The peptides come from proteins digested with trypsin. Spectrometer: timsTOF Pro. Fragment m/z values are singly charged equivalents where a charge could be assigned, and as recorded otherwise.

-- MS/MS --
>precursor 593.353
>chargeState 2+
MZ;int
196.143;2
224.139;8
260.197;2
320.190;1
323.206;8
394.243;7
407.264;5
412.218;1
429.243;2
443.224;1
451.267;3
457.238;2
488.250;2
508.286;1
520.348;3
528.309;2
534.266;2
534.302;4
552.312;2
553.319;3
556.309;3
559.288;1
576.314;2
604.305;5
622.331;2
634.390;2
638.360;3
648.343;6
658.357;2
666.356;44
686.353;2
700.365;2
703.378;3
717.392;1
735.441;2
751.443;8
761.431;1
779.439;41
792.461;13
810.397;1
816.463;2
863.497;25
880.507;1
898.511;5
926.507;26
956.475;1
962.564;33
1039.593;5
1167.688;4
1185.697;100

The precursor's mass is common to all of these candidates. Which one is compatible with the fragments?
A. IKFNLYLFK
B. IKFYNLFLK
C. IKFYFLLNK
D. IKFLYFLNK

Answer: B
b and y ions with a match: 3 for A, 9 for B, 3 for C and 1 for D.

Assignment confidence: 98%
Marked peaks: 260.197 (y2) | 407.264 (y3) | 520.348 (y4) | 534.302 (b4-H2O) | 552.312 (b4) | 634.390 (y5) | 638.360 (a5) | 648.343 (b5-H2O) | 666.356 (b5) | 751.443 (a6) | 761.431 (b6-H2O) | 779.439 (b6) | 898.511 (a7) | 926.507 (b7) | 1039.593 (b8) | 1185.697 (prec)